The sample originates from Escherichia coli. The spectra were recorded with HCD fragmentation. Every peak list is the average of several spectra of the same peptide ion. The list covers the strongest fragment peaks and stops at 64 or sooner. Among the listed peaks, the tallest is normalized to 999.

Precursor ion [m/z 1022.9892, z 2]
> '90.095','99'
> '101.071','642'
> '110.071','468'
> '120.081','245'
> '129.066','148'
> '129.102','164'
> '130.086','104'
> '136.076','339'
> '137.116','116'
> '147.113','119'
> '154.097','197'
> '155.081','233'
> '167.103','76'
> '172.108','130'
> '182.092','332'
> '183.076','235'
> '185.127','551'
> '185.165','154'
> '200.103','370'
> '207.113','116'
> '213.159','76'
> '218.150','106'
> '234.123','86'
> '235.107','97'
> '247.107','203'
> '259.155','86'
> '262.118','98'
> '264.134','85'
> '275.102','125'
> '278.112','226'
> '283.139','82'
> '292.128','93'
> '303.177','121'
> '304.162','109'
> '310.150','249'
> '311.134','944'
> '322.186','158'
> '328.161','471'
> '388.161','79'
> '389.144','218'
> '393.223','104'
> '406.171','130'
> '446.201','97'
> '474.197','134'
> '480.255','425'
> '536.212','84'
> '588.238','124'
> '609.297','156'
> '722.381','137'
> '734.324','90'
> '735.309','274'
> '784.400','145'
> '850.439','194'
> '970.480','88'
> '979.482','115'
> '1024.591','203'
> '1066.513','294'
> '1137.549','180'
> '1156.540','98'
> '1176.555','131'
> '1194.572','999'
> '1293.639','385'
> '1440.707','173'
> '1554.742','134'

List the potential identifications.
#1 QAQYNFVGASEQLESAHR[+10.0083] (prob. 99%)

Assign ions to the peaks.
101.071 a1; 110.071 immonium H; 120.081 immonium F; 129.066 int(GA); 136.076 immonium Y; 172.108 a2; 182.092 b2-H2O; 183.076 b2-NH3; 185.127 y1; 200.103 b2; 234.123 int(NF-CO); 262.118 int(NF); 264.134 int(QY-CO); 278.112 int(YN); 292.128 int(QY); 304.162 int(FVG); 310.150 b3-H2O; 311.134 b3-NH3; 322.186 y2; 328.161 b3; 393.223 y3; 406.171 int(QYN); 474.197 b4-NH3; 480.255 y4; 588.238 b5-NH3; 609.297 y5; 722.381 y6; 734.324 b6-H2O; 735.309 b6-NH3; 850.439 y7; 1137.549 y10; 1176.555 y11-H2O; 1194.572 y11; 1293.639 y12; 1440.707 y13; 1554.742 y14